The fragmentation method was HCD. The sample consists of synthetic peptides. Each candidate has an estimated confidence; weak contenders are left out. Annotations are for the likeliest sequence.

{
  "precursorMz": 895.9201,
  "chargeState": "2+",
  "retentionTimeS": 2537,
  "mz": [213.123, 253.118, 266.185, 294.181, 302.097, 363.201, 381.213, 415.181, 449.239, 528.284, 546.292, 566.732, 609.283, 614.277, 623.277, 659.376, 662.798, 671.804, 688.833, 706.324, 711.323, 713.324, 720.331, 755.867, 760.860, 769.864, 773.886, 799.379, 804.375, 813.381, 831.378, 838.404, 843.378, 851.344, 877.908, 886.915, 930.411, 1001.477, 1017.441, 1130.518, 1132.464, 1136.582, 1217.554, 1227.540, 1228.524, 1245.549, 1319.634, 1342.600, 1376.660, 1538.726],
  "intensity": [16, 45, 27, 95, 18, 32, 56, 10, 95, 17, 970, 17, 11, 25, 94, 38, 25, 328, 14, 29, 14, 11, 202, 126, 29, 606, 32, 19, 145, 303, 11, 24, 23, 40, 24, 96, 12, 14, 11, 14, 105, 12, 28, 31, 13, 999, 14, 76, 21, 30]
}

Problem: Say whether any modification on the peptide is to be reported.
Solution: None.

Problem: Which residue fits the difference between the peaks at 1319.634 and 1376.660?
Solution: Gap of 57.026 observed, consistent with residue mass 57.021 for glycine (G).

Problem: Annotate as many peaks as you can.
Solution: 253.118 (y2 +SF), 449.239 (y4 +PV), 546.292 (y5 +P), 659.376 (y6 +L), 1319.634 (y12), 1376.660 (y13 +G), 688.833 (y13++), 773.886 (y15++ +GL), 838.404 (y16++ +E), 302.097 (b3 +DEG), 415.181 (b4 +L), 843.378 (b8), 930.411 (b9 +S), 1017.441 (b10 +S), 1132.464 (b11 +D), 566.732 (b11++), 1245.549 (b12 +L), 623.277 (b12++), 1342.600 (b13 +P), 671.804 (b13++), 720.331 (b14++ +P), 1538.726 (b15 +V), 769.864 (b15++), 813.381 (b16++ +S), 528.284 (y5-H2O), 1227.540 (b12-H2O), 614.277 (b12-H2O++), 662.798 (b13-H2O++), 711.323 (b14-H2O++), 760.860 (b15-H2O++), 804.375 (b16-H2O++), 1217.554 (a12), 886.915 (precursor-H2O++), 294.181 (PPV internal), 381.213 (PPVS internal)

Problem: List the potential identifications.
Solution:
1) DEGLGPHHSSDLPPVSF | 0.99

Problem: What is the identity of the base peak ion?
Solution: The peak at m/z 1245.549 comes from b12, that is, the first 12 residues (DEGLGPHHSSDL), charge 1+.